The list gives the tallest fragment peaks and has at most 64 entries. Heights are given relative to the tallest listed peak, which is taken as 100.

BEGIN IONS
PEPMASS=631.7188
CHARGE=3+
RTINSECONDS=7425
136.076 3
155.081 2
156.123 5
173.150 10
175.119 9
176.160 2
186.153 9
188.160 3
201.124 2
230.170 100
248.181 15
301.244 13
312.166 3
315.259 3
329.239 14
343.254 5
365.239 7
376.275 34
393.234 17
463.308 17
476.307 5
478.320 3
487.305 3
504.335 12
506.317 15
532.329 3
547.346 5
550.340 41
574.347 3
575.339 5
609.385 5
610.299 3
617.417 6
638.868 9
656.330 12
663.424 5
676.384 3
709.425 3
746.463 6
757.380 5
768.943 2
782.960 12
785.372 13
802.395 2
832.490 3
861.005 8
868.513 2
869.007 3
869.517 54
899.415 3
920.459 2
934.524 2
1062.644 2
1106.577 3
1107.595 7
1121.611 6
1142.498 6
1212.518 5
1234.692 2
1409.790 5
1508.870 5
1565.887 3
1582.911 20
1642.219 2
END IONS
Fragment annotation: y1+ 376.275; y2+ 504.335; y3+ 617.417; y4+ 746.463; y6++ 609.385; y8++ 709.425; y9++ 782.960; b1+ 329.239; b2+ 476.307; b3+ 547.346; b4+ 676.384; b6++ 574.347; b7++ 638.868; y2-NH3+ 487.305; a1+ 301.244; whole tag 230.170
Possible peptides:
1. (tmt)-VFAENK(tmt)EIQK(tmt)	0.99
Elemental formula: C78[13C]12H148N17[15N]3O23; Calculated mass: 1892.1340 Da; Matched intensity: 39%; Source protein: Anterior gradient protein 2 homolog (AGR2, O95994)

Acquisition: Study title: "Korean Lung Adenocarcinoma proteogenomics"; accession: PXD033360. In terms of species, the sample is from Homo sapiens. Experimental condition: material: lung tissue; clinical group: never-smoker lung adenocarcinoma without EGFR or ALK alteration; extract: tryptic peptides, high-pH reversed-phase fraction, global proteome; fraction: 13. Digestion of the proteins employed trypsin. Instrument and fragmentation method: Q Exactive, HCD.